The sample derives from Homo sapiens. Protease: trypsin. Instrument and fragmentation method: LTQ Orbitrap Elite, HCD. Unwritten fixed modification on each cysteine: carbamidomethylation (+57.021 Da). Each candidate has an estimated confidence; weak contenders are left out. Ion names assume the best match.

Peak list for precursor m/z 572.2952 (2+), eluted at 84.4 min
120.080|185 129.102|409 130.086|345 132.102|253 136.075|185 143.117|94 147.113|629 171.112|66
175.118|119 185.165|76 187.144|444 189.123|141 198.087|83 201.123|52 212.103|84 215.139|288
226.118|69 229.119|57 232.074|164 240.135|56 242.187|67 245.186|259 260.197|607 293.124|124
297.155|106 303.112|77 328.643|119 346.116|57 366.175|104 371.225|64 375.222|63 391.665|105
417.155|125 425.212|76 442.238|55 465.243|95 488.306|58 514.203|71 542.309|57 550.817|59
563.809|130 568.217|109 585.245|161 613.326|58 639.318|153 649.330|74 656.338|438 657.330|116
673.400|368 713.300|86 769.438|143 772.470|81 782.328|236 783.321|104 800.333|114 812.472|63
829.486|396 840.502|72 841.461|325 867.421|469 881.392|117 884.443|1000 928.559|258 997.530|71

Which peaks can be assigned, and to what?
mz,ion
132.10,y1 +L
245.19,y2 +I
488.31,y5 +GSV
232.07,b2 +AC
303.11,b3 +A
417.16,b4 +N
514.20,b5 +P
585.25,b6 +A
713.30,b8 +AG
800.33,b9 +S
568.22,b6-NH3
782.33,b9-H2O
881.39,b10-H2O
240.14,internal PAA
297.16,internal PAAG
346.12,internal CAN

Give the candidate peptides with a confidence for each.
ACANPAAGSVIL
Match confidence: high

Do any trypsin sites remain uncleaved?
No, none.

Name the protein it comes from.
Phosphoglycerate kinase 1 (PGK1, P00558), residues 107 to 118.

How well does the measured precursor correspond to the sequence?
Calculated m/z: 572.2950; error: +0.4 ppm.